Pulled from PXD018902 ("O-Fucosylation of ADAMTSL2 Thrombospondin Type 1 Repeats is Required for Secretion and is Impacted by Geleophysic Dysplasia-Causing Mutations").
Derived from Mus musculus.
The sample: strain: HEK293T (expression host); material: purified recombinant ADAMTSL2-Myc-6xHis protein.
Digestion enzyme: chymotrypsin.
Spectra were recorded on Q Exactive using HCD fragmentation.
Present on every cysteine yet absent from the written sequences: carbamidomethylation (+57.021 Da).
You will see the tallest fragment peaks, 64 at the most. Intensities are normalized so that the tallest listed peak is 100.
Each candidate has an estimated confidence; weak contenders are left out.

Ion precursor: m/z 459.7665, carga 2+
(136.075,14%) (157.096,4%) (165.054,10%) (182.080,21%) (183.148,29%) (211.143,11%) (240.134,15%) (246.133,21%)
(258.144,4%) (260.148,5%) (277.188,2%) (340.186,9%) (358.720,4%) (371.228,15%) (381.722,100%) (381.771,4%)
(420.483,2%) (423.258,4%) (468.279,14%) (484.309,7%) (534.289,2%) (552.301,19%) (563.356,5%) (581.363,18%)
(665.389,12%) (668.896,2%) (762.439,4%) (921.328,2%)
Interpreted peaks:
- y1 +Y, 182.080
- y3 +KI, 423.258
- y4 +E, 552.301
- y5 +I, 665.389
- y6 +P, 762.439
- y6++, 381.722
- b2 +GV, 157.096
- y4-H2O, 534.289
- int. PI-CO, 183.148
- int. PI, 211.143
- int. EK-H2O, 240.134
- int. EK, 258.144
- int. PIE, 340.186
- int. IEK, 371.228
- int. PIEK, 468.279
- int. IEKI, 484.309
- int. PIEKI, 581.363
- Imm-Y, 136.075
Plausible peptides:
1. GVPIEKIY 99%
Modifications: none | Monoisotopic mass: 917.5222 Da | Error: -4.1 ppm | Intensity explained: 84% | Bonds covered: 5 of 7 | Observed mass: 917.518 Da | Order taken from the database: G1-V2, K6-I7